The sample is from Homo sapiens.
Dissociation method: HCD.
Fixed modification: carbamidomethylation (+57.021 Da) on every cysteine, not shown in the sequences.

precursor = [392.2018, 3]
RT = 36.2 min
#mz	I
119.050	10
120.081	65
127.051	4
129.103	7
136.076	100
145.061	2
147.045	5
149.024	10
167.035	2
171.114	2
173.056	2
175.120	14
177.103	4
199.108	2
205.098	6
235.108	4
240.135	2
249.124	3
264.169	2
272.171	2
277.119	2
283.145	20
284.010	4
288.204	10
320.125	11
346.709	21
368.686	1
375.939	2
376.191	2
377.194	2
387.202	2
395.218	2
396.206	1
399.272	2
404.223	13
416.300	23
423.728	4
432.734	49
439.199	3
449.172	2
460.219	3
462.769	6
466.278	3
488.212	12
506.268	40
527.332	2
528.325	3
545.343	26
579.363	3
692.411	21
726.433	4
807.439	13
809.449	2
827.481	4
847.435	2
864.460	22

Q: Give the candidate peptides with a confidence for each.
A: YFGDFEKRI, probability 0.99

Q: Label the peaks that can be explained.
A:
m/z 288.204: y2 +RI
m/z 416.300: y3 +K
m/z 545.343: y4 +E
m/z 692.411: y5 +F
m/z 346.709: y5++
m/z 807.439: y6 +D
m/z 404.223: y6++
m/z 864.460: y7 +G
m/z 432.734: y7++
m/z 506.268: y8++ +F
m/z 399.272: y3-NH3
m/z 527.332: y4-H2O
m/z 264.169: y4-H2O++
m/z 395.218: y6-H2O++
m/z 847.435: y7-NH3
m/z 423.728: y7-H2O++
m/z 283.145: a2
m/z 145.061: internal GD-CO
m/z 173.056: internal GD
m/z 177.103: internal FG-CO
m/z 205.098: internal FG
m/z 249.124: internal FE-CO
m/z 277.119: internal FE
m/z 320.125: internal FGD
m/z 120.081: immonium F
m/z 136.076: immonium Y

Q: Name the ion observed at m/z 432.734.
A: The ion y7++ accounts for m/z 432.734: the last 7 residues (GDFEKRI), charge 2+.